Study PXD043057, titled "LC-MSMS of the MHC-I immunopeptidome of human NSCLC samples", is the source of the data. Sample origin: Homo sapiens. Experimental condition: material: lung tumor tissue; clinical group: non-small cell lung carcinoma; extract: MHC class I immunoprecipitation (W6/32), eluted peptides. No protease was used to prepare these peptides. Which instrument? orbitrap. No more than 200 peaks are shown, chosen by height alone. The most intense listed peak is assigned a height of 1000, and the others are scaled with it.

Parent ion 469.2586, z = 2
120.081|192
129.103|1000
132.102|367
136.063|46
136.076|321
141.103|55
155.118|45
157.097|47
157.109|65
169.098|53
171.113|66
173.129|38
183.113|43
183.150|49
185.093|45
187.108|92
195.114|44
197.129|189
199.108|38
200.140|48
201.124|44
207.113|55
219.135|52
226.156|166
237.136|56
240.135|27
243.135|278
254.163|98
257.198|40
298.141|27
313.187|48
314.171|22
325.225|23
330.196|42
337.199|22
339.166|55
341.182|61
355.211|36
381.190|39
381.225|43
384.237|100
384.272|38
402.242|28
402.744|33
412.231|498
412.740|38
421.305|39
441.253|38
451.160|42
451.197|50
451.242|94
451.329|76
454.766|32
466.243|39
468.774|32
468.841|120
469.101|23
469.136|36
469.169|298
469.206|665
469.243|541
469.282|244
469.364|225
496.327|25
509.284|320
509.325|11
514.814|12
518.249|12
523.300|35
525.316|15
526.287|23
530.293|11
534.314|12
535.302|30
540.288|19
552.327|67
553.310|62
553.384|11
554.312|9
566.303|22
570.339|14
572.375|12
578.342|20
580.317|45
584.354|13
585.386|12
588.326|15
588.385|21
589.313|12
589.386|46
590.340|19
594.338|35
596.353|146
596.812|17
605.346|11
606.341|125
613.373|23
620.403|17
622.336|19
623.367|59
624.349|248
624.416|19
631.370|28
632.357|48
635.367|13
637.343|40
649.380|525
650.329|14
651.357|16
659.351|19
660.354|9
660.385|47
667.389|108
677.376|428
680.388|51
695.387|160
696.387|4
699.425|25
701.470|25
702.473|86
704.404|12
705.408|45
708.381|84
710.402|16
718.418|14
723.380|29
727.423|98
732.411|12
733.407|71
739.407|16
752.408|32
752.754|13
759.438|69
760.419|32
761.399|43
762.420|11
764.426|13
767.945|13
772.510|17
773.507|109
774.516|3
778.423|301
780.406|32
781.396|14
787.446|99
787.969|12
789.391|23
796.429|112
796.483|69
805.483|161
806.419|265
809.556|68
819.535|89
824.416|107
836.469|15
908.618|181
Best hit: RPSAPPAEL
Reliability: 99%
Mods: none
Molecular formula: C41H68N12O13
Matched intensity: 27%
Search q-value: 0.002
Assignments: 649.380 (a7); 412.231 (b4); 677.376 (b7); 132.102 (y1); 509.284 (b5); 778.423 (a8); 243.135 (y2-H2O); 806.419 (b8); 606.341 (b6); 384.237 (a4); 254.163 (b2); 237.136 (b2-NH3); 298.141 (int. PAE); 789.391 (b8-NH3); 526.287 (y5); 314.171 (y3-H2O); 578.342 (a6); 588.326 (b6-H2O); 589.313 (b6-NH3)